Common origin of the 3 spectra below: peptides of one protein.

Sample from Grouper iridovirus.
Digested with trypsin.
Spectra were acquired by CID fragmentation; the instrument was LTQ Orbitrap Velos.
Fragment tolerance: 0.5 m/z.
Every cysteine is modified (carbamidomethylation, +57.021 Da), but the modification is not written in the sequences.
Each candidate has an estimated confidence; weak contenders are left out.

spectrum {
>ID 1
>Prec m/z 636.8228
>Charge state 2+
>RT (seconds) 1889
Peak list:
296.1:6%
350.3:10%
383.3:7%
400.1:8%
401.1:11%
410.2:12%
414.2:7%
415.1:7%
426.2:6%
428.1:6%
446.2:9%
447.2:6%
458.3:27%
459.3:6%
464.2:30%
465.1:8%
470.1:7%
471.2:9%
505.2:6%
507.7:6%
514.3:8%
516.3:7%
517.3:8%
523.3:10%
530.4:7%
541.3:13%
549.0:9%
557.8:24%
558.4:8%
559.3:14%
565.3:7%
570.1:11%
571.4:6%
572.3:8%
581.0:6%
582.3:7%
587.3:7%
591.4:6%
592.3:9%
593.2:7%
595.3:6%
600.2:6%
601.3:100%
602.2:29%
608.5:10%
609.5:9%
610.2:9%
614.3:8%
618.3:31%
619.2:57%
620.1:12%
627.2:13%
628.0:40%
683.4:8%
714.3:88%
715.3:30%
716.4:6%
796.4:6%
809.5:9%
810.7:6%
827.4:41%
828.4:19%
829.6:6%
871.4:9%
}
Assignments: 464.2 y3 +CER | 601.3 y4 +H | 714.3 y5 +L | 827.4 y6 +I | 414.2 y6(2+) | 514.3 y8(2+) +SL | 557.8 y9(2+) +S | 446.2 b5 | 559.3 b6 +I | 809.5 b8 +LH | 428.1 b5-18 | 541.3 b6-18 | 628.0 parent-18(2+) | 465.1 y3 isotope | 602.2 y4 isotope | 715.3 y5 isotope | 828.4 y6 isotope
Putative IDs:
1) ASSSLILHCER - 99%

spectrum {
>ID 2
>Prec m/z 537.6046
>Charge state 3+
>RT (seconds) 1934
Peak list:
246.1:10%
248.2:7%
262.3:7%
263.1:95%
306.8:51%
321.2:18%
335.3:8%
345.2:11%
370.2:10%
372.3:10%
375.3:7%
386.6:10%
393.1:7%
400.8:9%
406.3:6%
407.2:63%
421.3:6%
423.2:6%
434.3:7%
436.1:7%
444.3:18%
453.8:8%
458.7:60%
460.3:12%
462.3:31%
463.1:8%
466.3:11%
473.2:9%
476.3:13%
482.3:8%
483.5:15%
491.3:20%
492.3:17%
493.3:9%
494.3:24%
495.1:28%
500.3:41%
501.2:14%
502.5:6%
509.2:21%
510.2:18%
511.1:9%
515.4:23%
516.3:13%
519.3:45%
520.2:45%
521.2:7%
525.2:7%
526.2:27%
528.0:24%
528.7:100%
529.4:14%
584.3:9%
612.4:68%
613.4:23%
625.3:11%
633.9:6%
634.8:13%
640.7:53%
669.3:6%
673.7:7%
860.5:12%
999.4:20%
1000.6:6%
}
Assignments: 345.2 y3 +AVR | 444.3 y4 +V | 515.4 y5 +A | 612.4 y6 +P | 306.8 y6(2+) | 372.3 y7(2+) +M | 494.3 y9(2+) +DE | 406.3 y11(3+) +KT | 673.7 y12(2+) +E | 262.3 b5(2+) | 370.2 b7(2+) +TD | 999.4 b9 +EM | 500.3 b9(2+) | 584.3 b11(2+) +PA | 633.9 b12(2+) +V | 669.3 b13(2+) +A | 248.2 b3-18 | 491.3 b9-18(2+) | 495.1 y13(3+) or a5 | 613.4 y6 isotope | 1000.6 b9 isotope
Putative IDs:
1) GAHEKTDEMPAVAVR - 99%

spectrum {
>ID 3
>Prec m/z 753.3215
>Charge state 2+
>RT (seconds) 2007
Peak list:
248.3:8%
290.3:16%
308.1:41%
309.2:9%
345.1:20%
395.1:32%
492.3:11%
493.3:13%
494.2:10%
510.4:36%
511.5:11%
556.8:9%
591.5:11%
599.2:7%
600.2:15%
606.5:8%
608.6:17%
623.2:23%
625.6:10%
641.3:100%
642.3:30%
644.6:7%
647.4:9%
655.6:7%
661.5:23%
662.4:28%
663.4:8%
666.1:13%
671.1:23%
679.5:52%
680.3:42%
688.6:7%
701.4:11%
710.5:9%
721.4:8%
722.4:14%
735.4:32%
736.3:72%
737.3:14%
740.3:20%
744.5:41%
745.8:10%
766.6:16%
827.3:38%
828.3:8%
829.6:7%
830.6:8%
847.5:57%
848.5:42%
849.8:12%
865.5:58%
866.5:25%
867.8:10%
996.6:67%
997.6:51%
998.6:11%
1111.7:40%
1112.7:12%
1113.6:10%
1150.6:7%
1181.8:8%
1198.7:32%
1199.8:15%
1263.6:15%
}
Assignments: 308.1 y2 +CE | 395.1 y3 +S | 510.4 y4 +D | 641.3 y5 +M | 740.3 y6 +V | 827.3 y7 +S | 1150.6 y10 +HSV | 1263.6 y11 +I | 493.3 b4 | 679.5 b6 +SV | 766.6 b7 +S | 865.5 b8 +V | 996.6 b9 +M | 1111.7 b10 +D | 1198.7 b11 +S | 492.3 y4-18 | 722.4 y6-18 | 661.5 b6-18 | 662.4 b6-17 | 847.5 b8-18 | 1181.8 b11-17 | 744.5 parent-18(2+) | 511.5 y4 isotope | 642.3 y5 isotope | 663.4 b6-17 isotope | 828.3 y7 isotope | 866.5 b8 isotope | 997.6 b9 isotope | 1112.7 b10 isotope | 1199.8 b11 isotope
Putative IDs:
1) NQIHSVSVMDSCE - 99%

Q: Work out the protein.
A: Sema domain-containing protein (GIV87, Q5GAC9).

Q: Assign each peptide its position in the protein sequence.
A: GAHEKTDEMPAVAVR (485-499), ASSSLILHCER (500-510), NQIHSVSVMDSCE (562-574).

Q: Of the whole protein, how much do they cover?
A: Residues covered: 39; residues in the protein: 574; coverage: 7%.